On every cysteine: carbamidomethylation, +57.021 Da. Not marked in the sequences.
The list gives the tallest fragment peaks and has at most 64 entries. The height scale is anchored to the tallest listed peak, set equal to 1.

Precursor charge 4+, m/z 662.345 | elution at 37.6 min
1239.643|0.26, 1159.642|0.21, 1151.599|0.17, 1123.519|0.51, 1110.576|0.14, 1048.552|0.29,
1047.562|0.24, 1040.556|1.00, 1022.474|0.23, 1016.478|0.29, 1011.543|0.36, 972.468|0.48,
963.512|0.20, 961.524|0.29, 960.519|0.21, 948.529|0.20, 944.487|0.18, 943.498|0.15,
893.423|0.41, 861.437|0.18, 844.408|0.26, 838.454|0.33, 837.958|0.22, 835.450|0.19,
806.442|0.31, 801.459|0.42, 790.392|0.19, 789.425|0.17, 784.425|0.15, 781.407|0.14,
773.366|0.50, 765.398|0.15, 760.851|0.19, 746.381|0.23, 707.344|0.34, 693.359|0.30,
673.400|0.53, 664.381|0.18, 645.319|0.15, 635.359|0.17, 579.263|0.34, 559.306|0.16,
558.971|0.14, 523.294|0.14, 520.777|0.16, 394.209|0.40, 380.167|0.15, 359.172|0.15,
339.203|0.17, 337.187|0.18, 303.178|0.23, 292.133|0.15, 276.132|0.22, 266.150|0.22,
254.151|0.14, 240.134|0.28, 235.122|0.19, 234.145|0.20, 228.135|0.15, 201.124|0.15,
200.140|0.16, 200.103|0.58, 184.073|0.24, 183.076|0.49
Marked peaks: 234.145 = y2 | 693.359 = y6 | 806.442 = y7 | 943.498 = y8 | 1040.556 = y9 | 520.777 = y9²⁺ | 1239.643 = y11 | 789.425 = y15²⁺ | 837.958 = y16²⁺ | 558.971 = y16³⁺ | 200.103 = b2 | 579.263 = b6 | 773.366 = b8 | 844.408 = b9 | 972.468 = b10 | 1151.599 = y10-NH3 | 183.076 = b2-NH3 | 240.134 = internal-PAA | 266.150 = internal-PPA | 337.187 = internal-PPAA | 339.203 = internal-PAAV | 380.167 = internal-GQGH | 394.209 = internal-PPAQ | 559.306 = y16³⁺+i | 838.454 = y16²⁺+i
Candidate: AQGQGHPPAQPPAAVAQPHLSVCLSK, highly likely, 90%
PTMs: only the fixed ones | Explained intensity: 46% | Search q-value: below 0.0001 | Measured neutral mass: 2645.351 Da | Residues the ladder does not order: A1-Q2, G3-H6, P12-V15, A16-Q17, S21-L24, S25-K26

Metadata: The specimen is from Ovis aries. Digestion was done with trypsin. Acquired on Q Exactive Plus.